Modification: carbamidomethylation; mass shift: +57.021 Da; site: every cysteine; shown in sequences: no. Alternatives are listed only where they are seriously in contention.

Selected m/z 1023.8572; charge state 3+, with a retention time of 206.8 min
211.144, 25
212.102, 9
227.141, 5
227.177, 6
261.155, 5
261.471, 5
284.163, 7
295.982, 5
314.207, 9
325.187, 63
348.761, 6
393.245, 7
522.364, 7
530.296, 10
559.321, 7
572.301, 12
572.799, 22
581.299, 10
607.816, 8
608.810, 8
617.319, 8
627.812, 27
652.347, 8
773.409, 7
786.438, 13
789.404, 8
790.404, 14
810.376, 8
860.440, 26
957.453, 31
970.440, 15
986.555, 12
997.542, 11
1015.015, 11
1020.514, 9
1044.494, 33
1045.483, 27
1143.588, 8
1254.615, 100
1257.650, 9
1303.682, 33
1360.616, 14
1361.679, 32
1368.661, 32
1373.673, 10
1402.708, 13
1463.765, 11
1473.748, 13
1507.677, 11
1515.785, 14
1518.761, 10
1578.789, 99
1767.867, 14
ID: [+43.0058]-FYHKGIASLTAASTPLNPLSFQCEFVK
Confidence in the match: 0.90
Not ruled out: none close
Molecular formula: C141H213N35O40S
Error: +2.2 ppm
Matched intensity: 64%
Backbone bonds with an ion: 11 of 26
Protein: Integrator complex subunit 7 (INTS7, Q9NVH2)
Protein positions: 596-622
Organism: Homo sapiens
Order taken from the database: F1-I6, S8-T10, S13-T14, P15-L16, P18-L19, Q22-E24, F25-K27
Ions assigned: 393.25 y3 | 810.38 y6 | 957.45 y7 | 1044.49 y8 | 1254.62 y10 | 627.81 y10^2+ | 1368.66 y11 | 1578.79 y13 | 789.40 b6 | 860.44 b7 | 581.30 b10^2+ | 1303.68 b12 | 652.35 b12^2+ | 1143.59 b10-H2O | 572.30 b10-H2O^2+ | 572.80 b10-NH3^2+ | 607.82 b11-H2O^2+ | 1373.67 b13-NH3 | 1473.75 b14-H2O | 211.14 internal-PL | 212.10 internal-NP | 325.19 internal-PLN

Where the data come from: The sample comes from Homo sapiens. Experimental condition: strain: LoVo. The proteins underwent trypsin digestion. Fragmentation used: HCD.